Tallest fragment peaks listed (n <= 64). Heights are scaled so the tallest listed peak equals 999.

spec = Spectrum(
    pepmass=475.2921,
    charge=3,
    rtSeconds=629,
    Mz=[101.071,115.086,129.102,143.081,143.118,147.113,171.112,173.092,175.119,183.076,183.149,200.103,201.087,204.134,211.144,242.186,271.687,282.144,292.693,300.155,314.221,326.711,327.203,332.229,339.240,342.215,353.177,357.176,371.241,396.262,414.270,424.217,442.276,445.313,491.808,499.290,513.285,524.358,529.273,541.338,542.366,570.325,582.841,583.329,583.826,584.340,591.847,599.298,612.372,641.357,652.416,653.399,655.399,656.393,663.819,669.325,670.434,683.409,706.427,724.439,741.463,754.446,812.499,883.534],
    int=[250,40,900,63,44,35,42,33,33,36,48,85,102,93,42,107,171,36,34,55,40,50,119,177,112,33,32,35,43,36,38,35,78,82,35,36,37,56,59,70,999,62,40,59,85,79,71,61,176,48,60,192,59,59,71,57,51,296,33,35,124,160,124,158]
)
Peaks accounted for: Q immonium 101.07; internal AA-CO 115.09; y1-H2O+ 129.10; internal AA 143.08; internal AV-CO 143.12; y1+ 147.11; internal AV 171.11; internal EA-CO 173.09; internal EA-H2O 183.08; internal PL-CO 183.15; internal AQ 200.10; internal EA 201.09; y2+ 204.13; internal PL 211.14; b2+ 242.19; y5++ 271.69; internal EAV-H2O 282.14; internal EAV 300.16; y3-H2O+ 314.22; y6-NH3++ 327.20; y3+ 332.23; internal PLK 339.24; internal PLKG 396.26; y9++ 442.28; y4+ 445.31; y10++ 491.81; b5+ 541.34; y5+ 542.37; y12-H2O++ 582.84; y12-NH3++ 583.33; y12-NH3++ iso1 583.83; y12++ 591.85; b6+ 612.37; y6-NH3+ 653.40; b7+ 683.41; y7-NH3+ 724.44; y7+ 741.46; b8+ 754.45; y8+ 812.50; y9+ 883.53
Candidate peptides:
- LKEAVAAAQPLKGK (99%)
Modified residues: none
Chemical formula: C64H114N18O18
Error: -1.0 ppm
Backbone bonds with an ion: 11 of 13
Protein's organism: Akkermansia muciniphila
Neutral mass: 1422.854 Da
Order taken from the database: L1-K2, E3-A4

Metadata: Source organism: Akkermansia muciniphila ATCC BAA-835. Sample details: strain: MucT (ATCC BAA-835); material: cells; medium: basal medium; treatment: vehicle control; time: 12 h. Digest: trypsin. MS instrument: Orbitrap Exploris 480 | fragmentation: HCD.